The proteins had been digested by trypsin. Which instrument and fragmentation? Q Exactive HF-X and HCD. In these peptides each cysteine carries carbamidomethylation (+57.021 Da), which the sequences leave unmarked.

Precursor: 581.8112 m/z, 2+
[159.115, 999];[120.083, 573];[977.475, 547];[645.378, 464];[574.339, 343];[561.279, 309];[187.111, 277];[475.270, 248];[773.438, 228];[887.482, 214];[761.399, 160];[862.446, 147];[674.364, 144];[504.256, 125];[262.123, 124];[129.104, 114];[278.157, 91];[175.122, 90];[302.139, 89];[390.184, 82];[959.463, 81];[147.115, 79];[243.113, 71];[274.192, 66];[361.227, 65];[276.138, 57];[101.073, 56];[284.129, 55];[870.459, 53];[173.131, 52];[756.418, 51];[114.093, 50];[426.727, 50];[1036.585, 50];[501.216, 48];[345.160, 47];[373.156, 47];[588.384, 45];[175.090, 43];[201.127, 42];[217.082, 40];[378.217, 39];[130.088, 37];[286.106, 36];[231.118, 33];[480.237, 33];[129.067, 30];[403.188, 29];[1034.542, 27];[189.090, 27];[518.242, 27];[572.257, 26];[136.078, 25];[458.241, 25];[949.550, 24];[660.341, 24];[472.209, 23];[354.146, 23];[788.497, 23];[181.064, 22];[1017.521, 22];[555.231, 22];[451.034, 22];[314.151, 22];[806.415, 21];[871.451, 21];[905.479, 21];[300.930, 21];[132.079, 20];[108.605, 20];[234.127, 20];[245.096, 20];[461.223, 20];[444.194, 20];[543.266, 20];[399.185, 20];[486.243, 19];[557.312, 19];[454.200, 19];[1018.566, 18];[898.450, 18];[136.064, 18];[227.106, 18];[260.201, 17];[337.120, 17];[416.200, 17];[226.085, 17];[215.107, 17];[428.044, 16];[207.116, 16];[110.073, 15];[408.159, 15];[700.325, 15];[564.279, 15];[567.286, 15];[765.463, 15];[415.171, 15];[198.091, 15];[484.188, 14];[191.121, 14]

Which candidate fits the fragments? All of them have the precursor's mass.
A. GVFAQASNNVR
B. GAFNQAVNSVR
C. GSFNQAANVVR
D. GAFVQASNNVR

The answer is B, GAFNQAVNSVR.

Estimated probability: 99%
Marked peaks: 101.073 [a2], 120.083 [immonium F], 129.067 [b2], 175.122 [y1], 274.192 [y2], 276.138 [b3], 314.151 [int. NQA], 361.227 [y3], 373.156 [b4-NH3], 378.217 [y7-H2O²⁺], 390.184 [b4], 458.241 [y4-NH3], 461.223 [int. AFNQ], 475.270 [y4], 501.216 [b5-NH3], 518.242 [b5], 557.312 [y5-NH3], 572.257 [b6-NH3], 574.339 [y5], 645.378 [y6], 756.418 [y7-NH3], 773.438 [y7], 870.459 [y8-NH3], 887.482 [y8], 1017.521 [y9-NH3]
Another precursor seems to contribute: SVDTSLGPEMK [z=2] - 147.115 [y1], 187.111 [b2], 278.157 [y2], 302.139 [b3], 403.188 [b4], 504.256 [y4], 561.279 [y5], 674.364 [y6], 761.399 [y7], 862.446 [y8], 977.475 [y9]